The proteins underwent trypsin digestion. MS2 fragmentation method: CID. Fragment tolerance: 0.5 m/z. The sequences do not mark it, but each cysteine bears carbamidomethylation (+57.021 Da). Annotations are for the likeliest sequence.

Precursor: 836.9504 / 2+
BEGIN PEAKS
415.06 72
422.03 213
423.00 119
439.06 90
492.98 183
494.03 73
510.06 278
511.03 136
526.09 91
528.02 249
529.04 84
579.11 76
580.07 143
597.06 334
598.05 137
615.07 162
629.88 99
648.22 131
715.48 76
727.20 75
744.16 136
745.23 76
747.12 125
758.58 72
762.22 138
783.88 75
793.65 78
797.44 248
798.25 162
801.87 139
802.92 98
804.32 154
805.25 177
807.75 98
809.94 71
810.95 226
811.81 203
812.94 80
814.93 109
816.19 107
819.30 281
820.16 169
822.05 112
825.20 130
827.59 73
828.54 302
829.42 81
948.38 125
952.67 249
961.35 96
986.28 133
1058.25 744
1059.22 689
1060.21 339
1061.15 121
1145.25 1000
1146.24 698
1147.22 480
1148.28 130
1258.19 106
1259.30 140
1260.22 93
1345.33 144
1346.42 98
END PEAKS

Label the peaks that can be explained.
y5+ = 648.22 | y6+ +V = 747.12 | y8+ +DV = 961.35 | y9+ +P = 1058.25 | y10+ +S = 1145.25 | y12+ +SI = 1345.33 | y14++ +AA = 744.16 | b5+ = 415.06 | b6+ +I = 528.02 | b7+ +S = 615.07 | b6-H2O+ = 510.06 | b7-H2O+ = 597.06 | b9-NH3+ = 809.94 | precursor-H2O++ = 827.59 | precursor-NH3++ = 828.54 | b6+ 13C = 529.04 | y10+ 13C = 1146.24 | y12+ 13C = 1346.42

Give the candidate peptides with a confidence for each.
GQAASISPDVVQM[Oxidation]LLK [secure]

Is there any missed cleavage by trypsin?
None.

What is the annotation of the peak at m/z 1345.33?
The peak at m/z 1345.33 is y12+: the last 12 residues (SISPDVVQMLLK), charge 1+.

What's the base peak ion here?
The peak at m/z 1145.25 is y10+: the last 10 residues (SPDVVQMLLK), charge 1+.